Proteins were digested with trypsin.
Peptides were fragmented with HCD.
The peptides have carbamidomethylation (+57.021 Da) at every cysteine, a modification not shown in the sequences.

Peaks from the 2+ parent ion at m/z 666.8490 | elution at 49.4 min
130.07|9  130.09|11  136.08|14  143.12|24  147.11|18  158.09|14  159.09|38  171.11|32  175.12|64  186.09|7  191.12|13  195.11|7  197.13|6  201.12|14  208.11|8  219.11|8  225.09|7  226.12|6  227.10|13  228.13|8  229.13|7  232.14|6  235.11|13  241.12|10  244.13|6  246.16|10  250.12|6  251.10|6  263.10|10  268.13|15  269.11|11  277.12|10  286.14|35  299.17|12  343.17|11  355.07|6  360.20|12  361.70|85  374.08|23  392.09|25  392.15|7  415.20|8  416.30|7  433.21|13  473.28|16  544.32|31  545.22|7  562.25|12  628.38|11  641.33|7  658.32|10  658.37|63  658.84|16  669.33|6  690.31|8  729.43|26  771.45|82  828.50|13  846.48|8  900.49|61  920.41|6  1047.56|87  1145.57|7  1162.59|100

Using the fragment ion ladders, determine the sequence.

The precursor, m/z 666.8490 with charge state 2+, has neutral mass 1331.683 Da.

With water plus a proton (19.018) as the starting point, the y ladder from the C-terminus reads:
y1 175.12: +156.10 = R
y2 246.16: +71.04 = A
y3 360.20: +114.04 = N
y4 473.28: +113.08 = L/I
y5 544.32: +71.04 = A
y6 658.37: +114.05 = N
y7 771.45: +113.08 = L/I
y8 900.49: +129.04 = E
y9 1047.56: +147.07 = F
y10 1162.59: +115.03 = D
Between the last y ion and the whole peptide (MH+): 170.10 = a gap that may be A + V, or G + L/I (this step gives no order)

b ladder, starting at 1.007 for a proton, read from the N-terminus:
b ion 171.11: +170.10 = a gap that may be A + V, or G + L/I (this step gives no order)
b ion 286.14: +115.03 = D
b ion 433.21: +147.07 = F
b ion 562.25: +129.04 = E

The steps fix {170.10}DFELNALNAR, where a mass stands for residues that they leave open. L = Leu or Ile.

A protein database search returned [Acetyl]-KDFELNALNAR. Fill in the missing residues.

170.10: [Acetyl]-K, 170.106 by calculation
Total: 1331.683 Da calculated, 1331.683 Da from the precursor.

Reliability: firm
Matched peaks: [(143.12, "a1"), (158.09, "y1-NH3"), (171.11, "b1"), (175.12, "y1"), (186.09, "internal-NA"), (228.13, "internal-LN"), (229.13, "y2-NH3"), (235.11, "internal-DF-CO"), (246.16, "y2"), (263.10, "internal-DF"), (268.13, "b2-H2O"), (269.11, "b2-NH3"), (277.12, "internal-FE"), (286.14, "b2"), (299.17, "internal-LNA"), (343.17, "y3-NH3"), (360.20, "y3"), (392.15, "internal-DFE"), (415.20, "b3-H2O"), (433.21, "b3"), (473.28, "y4"), (544.32, "y5"), (545.22, "b4-NH3"), (562.25, "b4"), (641.33, "y6-NH3"), (658.37, "y6"), (771.45, "y7"), (900.49, "y8"), (1047.56, "y9"), (1145.57, "y10-NH3"), (1162.59, "y10")]